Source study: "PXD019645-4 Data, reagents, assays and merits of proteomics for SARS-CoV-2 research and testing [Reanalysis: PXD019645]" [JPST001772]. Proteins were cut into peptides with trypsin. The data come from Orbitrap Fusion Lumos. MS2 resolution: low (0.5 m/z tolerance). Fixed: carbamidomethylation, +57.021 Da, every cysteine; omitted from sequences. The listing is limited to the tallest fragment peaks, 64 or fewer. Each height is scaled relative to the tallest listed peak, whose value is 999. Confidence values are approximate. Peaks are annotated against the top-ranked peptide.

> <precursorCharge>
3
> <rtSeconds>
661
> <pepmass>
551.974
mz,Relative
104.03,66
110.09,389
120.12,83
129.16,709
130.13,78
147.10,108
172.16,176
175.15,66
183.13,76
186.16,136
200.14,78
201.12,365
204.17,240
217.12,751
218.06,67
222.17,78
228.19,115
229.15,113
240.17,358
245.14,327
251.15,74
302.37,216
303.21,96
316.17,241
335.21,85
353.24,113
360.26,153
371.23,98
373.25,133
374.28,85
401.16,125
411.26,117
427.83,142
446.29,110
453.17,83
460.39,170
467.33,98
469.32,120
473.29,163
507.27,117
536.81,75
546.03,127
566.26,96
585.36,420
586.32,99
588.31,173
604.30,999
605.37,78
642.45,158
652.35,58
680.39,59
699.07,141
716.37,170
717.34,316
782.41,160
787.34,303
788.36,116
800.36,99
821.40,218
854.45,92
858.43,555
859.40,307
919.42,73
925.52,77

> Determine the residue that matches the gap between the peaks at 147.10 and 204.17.
The peaks are 57.07 apart, matching glycine (G) with residue mass 57.02.

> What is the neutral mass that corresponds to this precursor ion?
Subtract 1.00728 from the m/z and multiply the result by 3: 1652.900 Da.

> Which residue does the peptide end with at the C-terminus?
That is lysine (K).

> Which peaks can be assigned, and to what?
147.10 [y1] | 204.17 [y2] | 360.26 [y4] | 507.27 [y5] | 604.30 [y6] | 717.34 [y7] | 854.45 [y8] | 427.83 [y8(2+)] | 925.52 [y9] | 536.81 [y10(2+)] | 585.36 [y11(2+)] | 642.45 [y12(2+)] | 699.07 [y13(2+)] | 371.23 [b3] | 800.36 [b7] | 401.16 [b7(2+)] | 469.32 [b8(2+)] | 129.16 [y1-H2O] | 240.17 [b2-H2O] | 353.24 [b3-H2O] | 467.33 [b4-H2O] | 782.41 [b7-H2O] | 919.42 [b8-H2O] | 460.39 [b8-H2O(2+)] | 186.16 [y2-H2O or b3(2+)] | 546.03 [p-H2O(3+)] | 110.09 [imm(H)] | 120.12 [imm(F)] | 605.37 [y6 isotope]

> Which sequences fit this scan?
EKINPFAHLPFGVGK
P(correct): 99%
Also possible: none found